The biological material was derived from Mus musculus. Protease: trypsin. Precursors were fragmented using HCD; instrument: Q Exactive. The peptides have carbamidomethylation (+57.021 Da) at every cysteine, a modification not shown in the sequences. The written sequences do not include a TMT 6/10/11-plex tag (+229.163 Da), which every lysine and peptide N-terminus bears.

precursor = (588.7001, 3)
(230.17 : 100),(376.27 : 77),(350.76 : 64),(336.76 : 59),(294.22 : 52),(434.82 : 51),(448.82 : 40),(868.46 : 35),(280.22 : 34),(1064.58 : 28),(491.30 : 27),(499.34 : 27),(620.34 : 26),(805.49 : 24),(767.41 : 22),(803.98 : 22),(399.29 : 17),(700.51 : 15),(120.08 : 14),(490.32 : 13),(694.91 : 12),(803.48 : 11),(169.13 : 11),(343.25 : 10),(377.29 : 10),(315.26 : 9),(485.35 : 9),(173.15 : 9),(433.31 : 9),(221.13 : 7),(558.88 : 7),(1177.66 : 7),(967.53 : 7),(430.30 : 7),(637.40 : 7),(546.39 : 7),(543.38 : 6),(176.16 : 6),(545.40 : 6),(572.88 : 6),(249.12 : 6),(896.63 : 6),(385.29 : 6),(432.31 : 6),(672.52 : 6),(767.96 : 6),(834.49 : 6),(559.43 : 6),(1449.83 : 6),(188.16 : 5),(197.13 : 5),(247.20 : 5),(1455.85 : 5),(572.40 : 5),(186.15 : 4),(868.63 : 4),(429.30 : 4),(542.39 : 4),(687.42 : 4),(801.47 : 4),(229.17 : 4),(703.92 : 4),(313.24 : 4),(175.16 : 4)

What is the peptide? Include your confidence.
- KLPVTFEDK (prob. 0.99)

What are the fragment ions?
imm(F) 120.08; PV-CO internal 169.13; PV internal 197.13; TF-CO internal 221.13; whole tag 230.17; TF internal 249.12; b1²⁺ 294.22; b2²⁺ 350.76; y1 376.27; b3²⁺ 399.29; b4²⁺ 448.82; y2 491.30; b5²⁺ 499.34; a1 559.43; b6²⁺ 572.88; y3 620.34; b7²⁺ 637.40; a2 672.52; b8²⁺ 694.91; b2 700.51; y4 767.41; y5 868.46; a4 868.63; b4 896.63; y6 967.53; y7 1064.58; y8 1177.66

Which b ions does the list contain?
b1, b2, b3, b4, b5, b6, b7 and b8.

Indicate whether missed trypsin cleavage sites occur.
1, C-terminal to K1.

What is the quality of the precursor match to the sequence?
The error is -1.0 ppm relative to the theoretical m/z of 588.7007.